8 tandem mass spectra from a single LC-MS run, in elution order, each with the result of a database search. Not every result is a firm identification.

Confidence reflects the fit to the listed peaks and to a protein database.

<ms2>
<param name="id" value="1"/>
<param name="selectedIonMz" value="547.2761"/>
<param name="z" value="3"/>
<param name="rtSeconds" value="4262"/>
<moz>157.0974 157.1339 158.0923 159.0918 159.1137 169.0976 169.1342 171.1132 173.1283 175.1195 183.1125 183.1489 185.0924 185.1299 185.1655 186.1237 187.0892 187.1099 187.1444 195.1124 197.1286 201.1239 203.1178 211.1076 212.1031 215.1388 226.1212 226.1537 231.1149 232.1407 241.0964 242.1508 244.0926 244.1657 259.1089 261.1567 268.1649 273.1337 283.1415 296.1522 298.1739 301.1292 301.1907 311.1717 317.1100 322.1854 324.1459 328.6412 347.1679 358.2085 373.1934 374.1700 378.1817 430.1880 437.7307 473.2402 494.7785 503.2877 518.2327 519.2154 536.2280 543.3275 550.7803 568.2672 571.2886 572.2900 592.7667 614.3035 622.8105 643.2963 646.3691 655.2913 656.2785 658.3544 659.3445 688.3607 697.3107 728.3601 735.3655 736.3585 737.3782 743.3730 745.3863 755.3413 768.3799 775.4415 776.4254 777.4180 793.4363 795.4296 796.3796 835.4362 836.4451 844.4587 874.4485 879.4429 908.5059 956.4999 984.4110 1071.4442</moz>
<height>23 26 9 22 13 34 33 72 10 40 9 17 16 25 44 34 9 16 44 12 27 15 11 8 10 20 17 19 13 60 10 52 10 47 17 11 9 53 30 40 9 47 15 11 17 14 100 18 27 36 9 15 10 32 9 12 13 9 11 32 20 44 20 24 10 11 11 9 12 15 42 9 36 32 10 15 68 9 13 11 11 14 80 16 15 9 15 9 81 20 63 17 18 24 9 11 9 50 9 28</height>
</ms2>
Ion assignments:
m/z 324.1459: b2
m/z 745.3863: y7
m/z 697.3107: b5
m/z 796.3796: b6
m/z 244.1657: y2
m/z 543.3275: y5
m/z 296.1522: a2
m/z 658.3544: y6
m/z 568.2672: b4
m/z 844.4587: y8
m/z 159.0918: immonium W
m/z 226.1537: y2-H2O
m/z 317.1100: int SDGG
m/z 374.1700: int PFE
m/z 768.3799: a6
m/z 743.3730: y13-NH3(2+)
m/z 473.2402: int PFEV
m/z 659.3445: int PFEVVS
m/z 728.3601: y7-NH3
m/z 373.1934: y7(2+)
Candidate: HWPFEVVSDGGK[Carbamidomethyl]PK [35%]; or none of these [65%]

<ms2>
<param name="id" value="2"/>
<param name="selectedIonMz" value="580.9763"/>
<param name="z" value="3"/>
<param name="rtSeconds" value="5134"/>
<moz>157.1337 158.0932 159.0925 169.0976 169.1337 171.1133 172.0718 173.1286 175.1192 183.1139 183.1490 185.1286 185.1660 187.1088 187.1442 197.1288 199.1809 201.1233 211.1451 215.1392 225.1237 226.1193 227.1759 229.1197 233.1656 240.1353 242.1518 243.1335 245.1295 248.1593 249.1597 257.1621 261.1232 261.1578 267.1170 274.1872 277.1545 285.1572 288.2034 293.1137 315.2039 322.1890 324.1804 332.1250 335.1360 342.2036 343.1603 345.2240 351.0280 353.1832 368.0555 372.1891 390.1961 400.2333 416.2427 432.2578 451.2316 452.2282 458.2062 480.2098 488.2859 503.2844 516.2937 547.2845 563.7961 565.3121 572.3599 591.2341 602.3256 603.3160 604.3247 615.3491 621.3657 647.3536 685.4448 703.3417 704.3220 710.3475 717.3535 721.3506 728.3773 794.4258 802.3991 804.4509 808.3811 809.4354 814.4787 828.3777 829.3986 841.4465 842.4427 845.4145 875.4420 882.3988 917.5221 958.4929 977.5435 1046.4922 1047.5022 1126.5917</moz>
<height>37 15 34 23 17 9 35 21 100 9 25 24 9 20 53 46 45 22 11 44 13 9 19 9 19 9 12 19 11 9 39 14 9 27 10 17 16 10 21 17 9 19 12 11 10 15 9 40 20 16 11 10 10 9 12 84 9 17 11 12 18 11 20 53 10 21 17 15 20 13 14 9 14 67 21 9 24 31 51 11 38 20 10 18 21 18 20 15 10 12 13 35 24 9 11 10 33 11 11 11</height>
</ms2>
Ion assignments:
m/z 175.1192: y1
m/z 717.3535: y6
m/z 199.1809: a2
m/z 845.4145: y7
m/z 288.2034: y2
m/z 602.3256: y5
m/z 227.1759: b2
m/z 488.2859: y4
m/z 158.0932: y1-NH3
m/z 828.3777: y7-NH3
m/z 342.2036: b3
m/z 1126.5917: y10
m/z 563.7961: y10(2+)
m/z 958.4929: y8
Candidate: LLDVSSPALQN[Deamidated]NAELR [60%]; or LLDVSSPALQNN[Deamidated]AELR [35%]
These differ only in where the modification sits.

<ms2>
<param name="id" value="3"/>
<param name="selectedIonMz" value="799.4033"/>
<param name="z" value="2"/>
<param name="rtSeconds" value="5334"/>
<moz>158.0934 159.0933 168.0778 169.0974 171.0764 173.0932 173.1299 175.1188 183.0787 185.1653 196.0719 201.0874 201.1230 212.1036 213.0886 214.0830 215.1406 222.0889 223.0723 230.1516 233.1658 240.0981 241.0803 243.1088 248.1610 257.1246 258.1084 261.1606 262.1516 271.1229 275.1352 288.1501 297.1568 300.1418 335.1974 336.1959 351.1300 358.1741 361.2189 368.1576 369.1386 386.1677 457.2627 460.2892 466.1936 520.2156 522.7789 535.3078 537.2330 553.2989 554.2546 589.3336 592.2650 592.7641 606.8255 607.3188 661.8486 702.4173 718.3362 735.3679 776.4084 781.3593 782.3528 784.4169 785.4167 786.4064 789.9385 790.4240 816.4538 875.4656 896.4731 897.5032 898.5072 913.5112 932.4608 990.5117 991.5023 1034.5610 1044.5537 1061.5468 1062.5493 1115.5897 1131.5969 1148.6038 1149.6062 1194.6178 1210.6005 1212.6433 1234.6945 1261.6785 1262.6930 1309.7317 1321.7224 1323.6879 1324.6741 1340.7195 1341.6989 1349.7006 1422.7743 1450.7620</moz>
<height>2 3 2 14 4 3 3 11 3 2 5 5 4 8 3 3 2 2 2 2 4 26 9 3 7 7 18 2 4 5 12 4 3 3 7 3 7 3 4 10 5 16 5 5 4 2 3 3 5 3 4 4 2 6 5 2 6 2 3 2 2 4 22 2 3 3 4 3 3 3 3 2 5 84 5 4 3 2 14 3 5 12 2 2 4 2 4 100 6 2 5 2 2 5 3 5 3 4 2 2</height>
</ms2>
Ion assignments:
m/z 1212.6433: y11
m/z 913.5112: y8
m/z 240.0981: b2-H2O
m/z 782.3528: b7
m/z 258.1084: b2
m/z 386.1677: b3
m/z 1044.5537: y9
m/z 169.0974: int PA
m/z 1115.5897: y10
m/z 175.1188: y1
m/z 368.1576: b3-H2O
m/z 241.0803: b2-NH3
m/z 212.1036: int PN
m/z 661.8486: y12-H2O(2+)
m/z 1323.6879: y12-NH3
m/z 457.2627: y8(2+)
m/z 460.2892: y4
m/z 369.1386: b3-NH3
m/z 537.2330: b5-NH3
m/z 606.8255: y11(2+)
m/z 589.3336: y5
m/z 466.1936: b4-NH3
m/z 554.2546: b5
m/z 262.1516: y2
m/z 361.2189: y3
m/z 522.7789: y9(2+)
m/z 358.1741: a3
m/z 816.4538: y7
m/z 243.1088: int NQ
m/z 553.2989: int PNLEV
m/z 297.1568: int QPA
m/z 702.4173: y6
m/z 158.0934: y1-NH3
Candidate: [Acetyl]-TNQPAMPNLEVVSR [75%]; or none of these [25%]

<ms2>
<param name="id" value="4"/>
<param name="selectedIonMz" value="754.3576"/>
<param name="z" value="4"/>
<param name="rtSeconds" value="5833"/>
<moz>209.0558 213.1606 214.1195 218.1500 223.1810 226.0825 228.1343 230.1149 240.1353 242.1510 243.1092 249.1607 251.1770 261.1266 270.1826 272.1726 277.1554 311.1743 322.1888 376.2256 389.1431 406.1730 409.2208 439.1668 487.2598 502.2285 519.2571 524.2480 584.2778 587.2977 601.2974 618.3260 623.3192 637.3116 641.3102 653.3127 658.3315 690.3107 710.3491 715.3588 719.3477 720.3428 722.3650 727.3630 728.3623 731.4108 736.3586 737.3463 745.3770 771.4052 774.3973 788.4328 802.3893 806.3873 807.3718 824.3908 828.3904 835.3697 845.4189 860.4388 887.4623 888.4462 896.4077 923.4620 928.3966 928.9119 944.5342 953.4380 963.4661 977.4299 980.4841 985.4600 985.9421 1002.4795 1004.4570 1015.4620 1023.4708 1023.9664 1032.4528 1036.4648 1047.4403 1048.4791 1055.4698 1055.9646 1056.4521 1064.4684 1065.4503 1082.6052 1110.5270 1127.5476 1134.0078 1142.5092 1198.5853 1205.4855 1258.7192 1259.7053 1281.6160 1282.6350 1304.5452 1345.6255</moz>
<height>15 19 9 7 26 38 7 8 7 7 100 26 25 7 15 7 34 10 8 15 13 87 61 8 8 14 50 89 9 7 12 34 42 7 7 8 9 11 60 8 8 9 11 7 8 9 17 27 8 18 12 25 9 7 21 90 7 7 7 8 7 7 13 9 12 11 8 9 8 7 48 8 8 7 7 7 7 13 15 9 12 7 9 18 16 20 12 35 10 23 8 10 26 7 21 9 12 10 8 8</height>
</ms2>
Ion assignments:
m/z 243.1092: b2
m/z 824.3908: y7
m/z 524.2480: y4
m/z 406.1730: b3
m/z 409.2208: y3
m/z 710.3491: y6
m/z 519.2571: b4
m/z 980.4841: y9
m/z 623.3192: y5
m/z 226.0825: b2-NH3
m/z 618.3260: b5
m/z 277.1554: int YL
m/z 249.1607: int YL-CO
m/z 1198.5853: y11
m/z 788.4328: b7
m/z 1127.5476: y10
m/z 807.3718: y7-NH3
m/z 1064.4684: y20(2+)
m/z 213.1606: int LV
m/z 771.4052: b7-NH3
m/z 376.2256: int YLV
m/z 270.1826: int VLG
m/z 502.2285: b4-NH3
m/z 389.1431: b3-NH3
m/z 601.2974: b5-NH3
m/z 1110.5270: y10-NH3
m/z 1142.5092: y22(2+)
m/z 731.4108: b6
m/z 923.4620: y8
m/z 214.1195: int VN
m/z 322.1888: y2
m/z 1345.6255: y12
m/z 806.3873: y7-H2O
Candidate: NQYLVLGVGTNSNGDHM[Oxidation]AFGVNSVDSFR [70%]; or none of these [30%]

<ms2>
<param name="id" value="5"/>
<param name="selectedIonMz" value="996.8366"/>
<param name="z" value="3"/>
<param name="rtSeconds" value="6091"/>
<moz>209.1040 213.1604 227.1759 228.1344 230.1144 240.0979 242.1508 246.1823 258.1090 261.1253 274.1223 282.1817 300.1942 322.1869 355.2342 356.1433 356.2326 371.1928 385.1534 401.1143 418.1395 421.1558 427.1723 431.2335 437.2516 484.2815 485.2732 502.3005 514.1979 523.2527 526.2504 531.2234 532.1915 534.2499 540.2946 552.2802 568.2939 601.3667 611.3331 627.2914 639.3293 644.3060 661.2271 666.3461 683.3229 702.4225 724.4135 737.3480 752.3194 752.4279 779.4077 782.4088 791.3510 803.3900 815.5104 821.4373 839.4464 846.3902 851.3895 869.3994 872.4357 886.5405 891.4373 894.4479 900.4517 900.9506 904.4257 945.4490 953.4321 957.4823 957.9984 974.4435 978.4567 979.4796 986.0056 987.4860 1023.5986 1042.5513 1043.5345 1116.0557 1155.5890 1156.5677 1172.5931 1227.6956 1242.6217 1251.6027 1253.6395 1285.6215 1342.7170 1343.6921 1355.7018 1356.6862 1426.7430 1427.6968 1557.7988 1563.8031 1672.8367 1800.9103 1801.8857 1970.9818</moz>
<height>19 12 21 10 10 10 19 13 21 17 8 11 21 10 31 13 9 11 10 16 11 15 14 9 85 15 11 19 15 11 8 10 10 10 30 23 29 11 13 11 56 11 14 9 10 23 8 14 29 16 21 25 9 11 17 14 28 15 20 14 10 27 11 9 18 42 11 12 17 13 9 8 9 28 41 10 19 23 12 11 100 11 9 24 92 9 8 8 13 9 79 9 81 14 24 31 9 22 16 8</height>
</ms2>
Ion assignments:
m/z 900.9506: y17(2+)
m/z 986.0056: y19(2+)
m/z 355.2342: b3
m/z 886.5405: y8
m/z 1227.6956: y11
m/z 1557.7988: y14
m/z 1042.5513: y20(2+)
m/z 702.4225: y6
m/z 1800.9103: y17
m/z 227.1759: b2
m/z 779.4077: y14(2+)
m/z 1023.5986: y9
m/z 242.1508: int IGA
m/z 502.3005: y4
m/z 815.5104: y7
m/z 421.1558: int C[Carbamidomethyl]LM[Oxidation]
m/z 484.2815: b4
m/z 957.4823: y18(2+)
m/z 1342.7170: y12
m/z 246.1823: y2
m/z 644.3060: b5
m/z 371.1928: int LQE
m/z 627.2914: b5-NH3
m/z 1116.0557: y21(2+)
m/z 601.3667: y5
m/z 418.1395: int QEC[Carbamidomethyl]
m/z 904.4257: b7
m/z 485.2732: y4-NH3
m/z 228.1344: int GIG
m/z 322.1869: int HAL
m/z 872.4357: y16(2+)
m/z 531.2234: int LQEC[Carbamidomethyl]
m/z 1672.8367: y15
m/z 356.2326: y3-H2O
m/z 1172.5931: y22(2+)
m/z 431.2335: int LM[Oxidation]LG
m/z 1970.9818: y19
Candidate: ILQEC[Carbamidomethyl]LM[Oxidation]LGIGADSQDGFHALTVQQVK with an M+1 precursor [99%]
Theoretical neutral mass: 2986.4892 Da | Intensity explained: 32% | Cleavages seen: 21 of 26

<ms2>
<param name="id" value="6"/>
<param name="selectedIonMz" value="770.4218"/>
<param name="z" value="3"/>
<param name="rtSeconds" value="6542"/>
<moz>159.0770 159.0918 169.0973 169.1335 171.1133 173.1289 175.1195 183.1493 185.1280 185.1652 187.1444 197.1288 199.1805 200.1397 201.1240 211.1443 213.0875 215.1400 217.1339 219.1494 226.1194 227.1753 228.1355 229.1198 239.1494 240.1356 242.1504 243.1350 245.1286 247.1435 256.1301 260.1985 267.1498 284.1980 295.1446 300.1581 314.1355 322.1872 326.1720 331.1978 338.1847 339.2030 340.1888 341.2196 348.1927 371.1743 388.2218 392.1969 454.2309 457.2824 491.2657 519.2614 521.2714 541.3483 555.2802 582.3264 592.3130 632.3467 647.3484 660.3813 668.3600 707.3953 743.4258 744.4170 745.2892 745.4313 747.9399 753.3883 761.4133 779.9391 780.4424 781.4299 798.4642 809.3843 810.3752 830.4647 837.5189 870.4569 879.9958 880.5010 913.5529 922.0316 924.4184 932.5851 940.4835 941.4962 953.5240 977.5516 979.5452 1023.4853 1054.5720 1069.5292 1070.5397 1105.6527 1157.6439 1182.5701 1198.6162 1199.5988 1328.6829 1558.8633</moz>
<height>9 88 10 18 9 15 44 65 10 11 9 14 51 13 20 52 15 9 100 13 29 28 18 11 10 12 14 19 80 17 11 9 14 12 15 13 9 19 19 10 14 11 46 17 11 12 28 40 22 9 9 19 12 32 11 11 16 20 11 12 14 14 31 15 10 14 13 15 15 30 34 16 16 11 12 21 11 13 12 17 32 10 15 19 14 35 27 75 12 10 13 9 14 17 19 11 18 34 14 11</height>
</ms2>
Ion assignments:
m/z 977.5516: y8
m/z 780.4424: y13(2+) isotope
m/z 913.5529: y8-CH4SO
m/z 779.9391: y13(2+)
m/z 953.5240: y16(2+)
m/z 830.4647: y14(2+)
m/z 228.1355: a3
m/z 1105.6527: y9
m/z 880.5010: y7
m/z 798.4642: y14-CH4SO(2+)
m/z 781.4299: y6
m/z 747.9399: y13-CH4SO(2+)
m/z 521.2714: y4
m/z 879.9958: y15(2+)
m/z 1558.8633: y13
m/z 256.1301: b3
m/z 159.0770: b2
m/z 260.1985: y2
Candidate: SAPFFVTPDLQKPVLFM[Oxidation]NIK with an M+1 precursor [90%]
Theoretical neutral mass: 2307.2337 Da | Intensity explained: 19% | Cleavages seen: 12 of 19

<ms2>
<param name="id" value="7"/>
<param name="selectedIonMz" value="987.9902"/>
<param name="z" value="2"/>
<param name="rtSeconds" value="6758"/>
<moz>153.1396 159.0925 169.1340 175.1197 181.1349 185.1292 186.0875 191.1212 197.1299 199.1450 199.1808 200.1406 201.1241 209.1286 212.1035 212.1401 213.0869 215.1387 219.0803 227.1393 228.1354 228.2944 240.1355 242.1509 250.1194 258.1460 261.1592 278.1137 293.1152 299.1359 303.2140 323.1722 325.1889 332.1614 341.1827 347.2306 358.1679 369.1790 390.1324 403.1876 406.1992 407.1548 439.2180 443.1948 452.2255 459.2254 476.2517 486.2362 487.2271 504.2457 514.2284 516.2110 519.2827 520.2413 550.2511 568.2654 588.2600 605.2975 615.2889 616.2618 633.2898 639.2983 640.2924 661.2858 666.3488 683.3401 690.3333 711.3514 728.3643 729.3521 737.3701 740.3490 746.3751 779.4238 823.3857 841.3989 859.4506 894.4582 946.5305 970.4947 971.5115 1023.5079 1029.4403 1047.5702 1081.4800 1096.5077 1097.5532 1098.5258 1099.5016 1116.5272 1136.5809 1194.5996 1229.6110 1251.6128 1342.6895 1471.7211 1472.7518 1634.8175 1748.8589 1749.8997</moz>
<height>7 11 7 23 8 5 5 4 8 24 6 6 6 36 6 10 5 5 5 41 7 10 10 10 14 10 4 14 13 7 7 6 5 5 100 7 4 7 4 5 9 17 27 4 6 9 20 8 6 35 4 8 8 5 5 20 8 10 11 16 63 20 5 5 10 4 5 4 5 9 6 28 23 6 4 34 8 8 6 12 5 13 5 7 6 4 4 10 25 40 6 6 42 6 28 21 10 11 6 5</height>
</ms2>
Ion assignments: no assignments
Candidate: not identified

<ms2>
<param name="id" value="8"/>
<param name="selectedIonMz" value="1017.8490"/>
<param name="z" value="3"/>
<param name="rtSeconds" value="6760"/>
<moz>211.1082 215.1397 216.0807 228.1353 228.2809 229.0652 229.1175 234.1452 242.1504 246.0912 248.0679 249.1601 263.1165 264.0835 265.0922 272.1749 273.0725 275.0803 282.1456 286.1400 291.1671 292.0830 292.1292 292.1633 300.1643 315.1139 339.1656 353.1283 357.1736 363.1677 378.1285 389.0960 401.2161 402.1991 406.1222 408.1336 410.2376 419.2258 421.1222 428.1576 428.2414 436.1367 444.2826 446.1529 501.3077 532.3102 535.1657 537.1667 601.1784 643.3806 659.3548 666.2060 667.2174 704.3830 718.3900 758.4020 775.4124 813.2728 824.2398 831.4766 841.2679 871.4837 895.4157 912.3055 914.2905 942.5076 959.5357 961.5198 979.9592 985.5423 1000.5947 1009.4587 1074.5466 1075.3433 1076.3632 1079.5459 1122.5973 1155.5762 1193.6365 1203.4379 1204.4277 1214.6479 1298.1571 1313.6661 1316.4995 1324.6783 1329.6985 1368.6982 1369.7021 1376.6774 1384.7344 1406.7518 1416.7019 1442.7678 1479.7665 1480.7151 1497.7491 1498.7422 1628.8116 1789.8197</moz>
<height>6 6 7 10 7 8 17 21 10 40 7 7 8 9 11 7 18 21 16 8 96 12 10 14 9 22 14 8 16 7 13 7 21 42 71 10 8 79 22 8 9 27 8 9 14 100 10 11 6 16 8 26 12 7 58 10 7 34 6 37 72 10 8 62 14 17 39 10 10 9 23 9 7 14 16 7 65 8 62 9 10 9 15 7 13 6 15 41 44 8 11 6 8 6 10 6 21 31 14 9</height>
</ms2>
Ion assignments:
m/z 229.1175: b2
m/z 643.3806: y7
m/z 357.1736: b4
m/z 282.1456: b3-H2O
m/z 1298.1571: y24(2+)
m/z 1329.6985: y13
m/z 501.3077: y5
m/z 339.1656: b4-H2O
m/z 871.4837: y9
m/z 758.4020: y8
m/z 242.1504: y5-H2O(2+)
m/z 1214.6479: y12
m/z 444.2826: y4
m/z 1155.5762: y21(2+)
m/z 211.1082: b2-H2O
m/z 1442.7678: y14
Candidate: EVAGVN[Deamidated]GIYC[Carbamidomethyl]SLTDKIDTELLDAAGPSLK with an M+1 precursor [90%]
Theoretical neutral mass: 3049.5165 Da | Intensity explained: 10% | Cleavages seen: 12 of 28

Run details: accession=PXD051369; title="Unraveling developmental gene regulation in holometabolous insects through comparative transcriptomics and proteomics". The sample is from Bombyx mori. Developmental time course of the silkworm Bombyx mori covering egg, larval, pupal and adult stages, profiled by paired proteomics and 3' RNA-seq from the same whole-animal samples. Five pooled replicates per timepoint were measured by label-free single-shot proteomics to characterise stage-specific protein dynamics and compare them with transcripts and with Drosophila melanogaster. Recorded for this sample: material: whole animal; time: egg, freshly laid (white); stage: egg. Digestion: trypsin. Measured on Orbitrap Exploris 480 (HCD).